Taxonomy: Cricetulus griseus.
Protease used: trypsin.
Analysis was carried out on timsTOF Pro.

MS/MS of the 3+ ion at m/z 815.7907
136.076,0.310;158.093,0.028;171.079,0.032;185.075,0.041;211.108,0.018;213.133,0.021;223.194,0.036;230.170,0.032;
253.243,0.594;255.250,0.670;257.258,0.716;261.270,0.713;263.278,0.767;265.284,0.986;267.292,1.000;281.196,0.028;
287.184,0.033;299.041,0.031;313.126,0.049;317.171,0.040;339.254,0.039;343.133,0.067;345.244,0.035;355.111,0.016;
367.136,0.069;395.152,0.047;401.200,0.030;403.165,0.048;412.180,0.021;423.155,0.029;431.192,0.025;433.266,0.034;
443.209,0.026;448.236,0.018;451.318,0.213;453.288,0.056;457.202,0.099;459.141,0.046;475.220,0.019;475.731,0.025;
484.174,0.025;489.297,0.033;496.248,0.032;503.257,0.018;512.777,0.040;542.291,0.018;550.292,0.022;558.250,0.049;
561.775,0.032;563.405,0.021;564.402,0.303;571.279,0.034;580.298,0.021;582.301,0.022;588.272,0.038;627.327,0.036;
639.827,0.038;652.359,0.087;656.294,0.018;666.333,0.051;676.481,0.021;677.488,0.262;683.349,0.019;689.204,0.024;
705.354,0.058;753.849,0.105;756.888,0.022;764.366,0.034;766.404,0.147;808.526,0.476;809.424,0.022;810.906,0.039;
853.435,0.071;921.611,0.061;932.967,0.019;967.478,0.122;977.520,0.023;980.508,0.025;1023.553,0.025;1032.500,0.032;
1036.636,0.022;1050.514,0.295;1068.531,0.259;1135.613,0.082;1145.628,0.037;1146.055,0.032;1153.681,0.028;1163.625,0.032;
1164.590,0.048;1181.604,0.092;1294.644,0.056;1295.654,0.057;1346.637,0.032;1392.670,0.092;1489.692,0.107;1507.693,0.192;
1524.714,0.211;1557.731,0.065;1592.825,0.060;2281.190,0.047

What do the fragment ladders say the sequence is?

The 3+ precursor at m/z 815.7907 corresponds to a neutral mass of 2444.350 Da.

From a start of water plus a proton (19.018), the y ions read from the C-terminal end:
y1 451.318: +432.300 = K(+304.21)
y2 564.402: +113.084 = L/I
y3 677.488: +113.086 = L/I
y4 808.526: +131.038 = M
y5 921.611: +113.085 = L/I
y6 1036.636: +115.025 = D
Delta (MH+ - last y): 1408.72 = a stretch that the mass alone does not identify

b-ion series, N-terminus onward, starting at 1.007 (a proton):
b2 489.297: +488.290 = tentatively P + S, after taking off the terminal +304.21, order unknown
b3 652.359: +163.062 = Y
b4 766.404: +114.045 = N
b5 853.435: +87.031 = S
b6 967.478: +114.043 = N
b7 1068.531: +101.053 = T
b8 1181.604: +113.073 = L/I
b9 1295.654: +114.050 = N
b11 1524.714: +229.060 = tentatively D + N, order unknown

Joining the ladders at b 1295.654 and y 1036.636: 114.07 = N

Combined: [gap 488.290]YNSNTLNNDLMLLK[TMTpro]. These steps give only the mass of each gap. Any L could be I.

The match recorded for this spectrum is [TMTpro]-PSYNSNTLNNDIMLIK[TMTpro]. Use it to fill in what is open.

[TMTpro]-PS accounts for the 488.290 gap (calc. 488.292).
Total: 2444.323 Da calculated, 2444.350 Da from the precursor.

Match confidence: highly likely, 90%
Peak annotations:
y1	451.32
y2	564.40
y3	677.49
y4	808.53
y5	921.61
y6	1036.64
b2	489.30
b3	652.36
b4	766.40
b5	853.44
b6	967.48
b7	1068.53
b8	1181.60
b9	1295.65
b11	1524.71
b7-H2O	1050.51
b8-NH3	1164.59
b10-NH3	1392.67
b11-NH3	1507.69
int LNND	457.20
imm. Y	136.08